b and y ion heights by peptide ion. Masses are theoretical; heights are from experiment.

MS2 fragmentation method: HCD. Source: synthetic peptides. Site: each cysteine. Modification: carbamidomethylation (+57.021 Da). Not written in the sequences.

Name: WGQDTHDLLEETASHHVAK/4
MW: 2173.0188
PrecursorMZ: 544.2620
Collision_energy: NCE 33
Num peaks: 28
147.113 98 y1
218.150 91 y2
227.642 4 y4^2+
244.108 6 b2
296.172 22 y5^2+
317.218 37 y3
339.688 38 y6^2+
375.206 26 y7^2+
425.730 55 y8^2+
454.277 75 y4
490.251 29 y9^2+
529.602 6 y14^3+
554.773 47 y10^2+
563.285 55 y15^3+
591.336 55 y5
598.273 7 b10^2+
601.627 25 y16^3+
611.315 32 y11^2+
663.320 74 y18^3+
667.857 9 y12^2+
678.368 100 y6
725.370 31 y13^2+
749.405 70 y7
793.900 29 y14^2+
850.453 66 y8
901.937 21 y16^2+
979.496 41 y9
1108.538 18 y10

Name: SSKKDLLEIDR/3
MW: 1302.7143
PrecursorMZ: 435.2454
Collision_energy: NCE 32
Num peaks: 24
175.071 8 b2
175.119 35 y1
202.119 1 y3^2+
216.134 3 b4^2+
273.648 6 b5^2+
290.146 20 y2
303.166 1 b3
323.182 1 y5^2+
330.190 6 b6^2+
386.732 3 b7^2+
403.230 55 y3
431.261 2 b4
501.285 4 y8^2+
532.273 100 y4
546.288 11 b5
565.332 6 y9^2+
608.848 3 y10^2+
645.357 22 y5
659.372 16 b6
758.441 6 y6
772.456 2 b7
873.468 7 y7
901.499 2 b8
1001.563 3 y8

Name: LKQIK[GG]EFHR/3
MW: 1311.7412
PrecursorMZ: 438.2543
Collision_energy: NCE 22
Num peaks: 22
156.593 2 y2^2+
175.119 13 y1
230.127 10 y3^2+
242.186 25 b2
294.648 3 y4^2+
312.178 19 y2
363.237 18 b5^2+
370.245 15 b3
415.717 56 y5^2+
427.758 10 b6^2+
459.246 30 y3
472.259 31 y6^2+
483.329 15 b4
501.293 3 b7^2+
536.288 100 y7^2+
569.822 5 b8^2+
588.289 48 y4
600.336 99 y8^2+
725.467 2 b5
830.427 5 y5
854.509 6 b6
943.511 2 y6

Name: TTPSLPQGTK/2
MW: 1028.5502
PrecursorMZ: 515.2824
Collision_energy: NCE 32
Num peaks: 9
147.113 4 y1
203.103 21 b2
305.182 4 y3
414.235 100 y8^2+
433.241 2 y4
530.293 61 y5
643.377 17 y6
730.409 33 y7
827.462 65 y8

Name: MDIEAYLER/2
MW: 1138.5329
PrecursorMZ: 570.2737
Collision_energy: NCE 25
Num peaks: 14
175.119 7 y1
247.075 88 b2
304.162 10 y2
360.159 30 b3
417.246 18 y3
447.240 22 y7^2+
489.201 15 b4
560.238 8 b5
580.309 48 y4
651.346 89 y5
723.302 3 b6
780.389 100 y6
893.473 53 y7
1008.500 42 y8

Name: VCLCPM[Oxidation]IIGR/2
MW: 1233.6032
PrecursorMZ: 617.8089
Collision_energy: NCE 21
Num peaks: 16
175.119 3 y1
232.140 24 y2
260.106 85 b2
345.224 11 y3
351.702 2 y6^2+
373.190 36 b3
431.717 2 y7^2+
458.309 2 y4
488.259 14 y8^2+
533.221 37 b4
568.275 42 y9^2+
702.397 100 y6
862.427 65 y7
890.393 8 b7
975.511 95 y8
1003.477 13 b8

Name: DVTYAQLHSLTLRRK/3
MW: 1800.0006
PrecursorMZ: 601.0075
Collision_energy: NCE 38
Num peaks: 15
147.113 23 y1
215.103 54 b2
303.214 7 y2
316.150 21 b3
437.285 6 y7^2+
505.815 23 y8^2+
562.357 32 y9^2+
572.399 1 y4
626.386 32 y10^2+
661.904 100 y11^2+
743.436 58 y12^2+
793.960 94 y13^2+
873.563 5 y7
1010.622 5 y8
1123.706 2 y9